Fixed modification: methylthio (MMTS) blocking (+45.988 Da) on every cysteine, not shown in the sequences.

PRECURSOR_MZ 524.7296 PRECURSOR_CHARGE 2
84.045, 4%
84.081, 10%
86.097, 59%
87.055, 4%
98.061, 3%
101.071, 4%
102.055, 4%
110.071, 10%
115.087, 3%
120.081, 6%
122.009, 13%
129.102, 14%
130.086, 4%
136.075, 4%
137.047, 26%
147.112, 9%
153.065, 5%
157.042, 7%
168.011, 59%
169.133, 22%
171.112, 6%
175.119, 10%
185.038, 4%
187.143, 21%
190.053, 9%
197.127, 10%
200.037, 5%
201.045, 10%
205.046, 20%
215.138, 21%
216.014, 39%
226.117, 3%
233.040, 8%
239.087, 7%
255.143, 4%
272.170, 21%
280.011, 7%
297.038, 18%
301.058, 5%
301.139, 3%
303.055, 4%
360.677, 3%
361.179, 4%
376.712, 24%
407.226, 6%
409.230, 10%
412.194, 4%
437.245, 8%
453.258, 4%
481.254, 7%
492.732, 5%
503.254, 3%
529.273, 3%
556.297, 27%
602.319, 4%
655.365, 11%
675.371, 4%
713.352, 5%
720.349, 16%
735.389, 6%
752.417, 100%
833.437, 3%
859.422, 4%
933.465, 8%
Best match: CM[Oxidation]PVFHPR
Confidence: firm, 99%
Chemical formula: C45H69N13O10S3
Error: -0.6 ppm
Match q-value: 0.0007
Observed mass: 1047.445 Da
Peaks accounted for:
m/z 110.071: immonium H
m/z 120.081: immonium F
m/z 122.009: a1
m/z 175.119: y1
m/z 233.040: b2-64
m/z 255.143: y2-17
m/z 272.170: y2
m/z 297.038: b2
m/z 376.712: y6^2+
m/z 409.230: y3
m/z 481.254: internal PVFH
m/z 492.732: precursor-64^2+
m/z 556.297: y4
m/z 655.365: y5
m/z 735.389: y6-17
m/z 752.417: y6

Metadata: Species sampled: Homo sapiens. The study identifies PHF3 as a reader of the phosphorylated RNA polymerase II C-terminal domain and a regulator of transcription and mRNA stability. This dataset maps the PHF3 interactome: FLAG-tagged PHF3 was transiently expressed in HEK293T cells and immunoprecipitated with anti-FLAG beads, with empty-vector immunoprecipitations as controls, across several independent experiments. Enzyme used for proteolysis: trypsin. Run on Q Exactive, fragmented with HCD.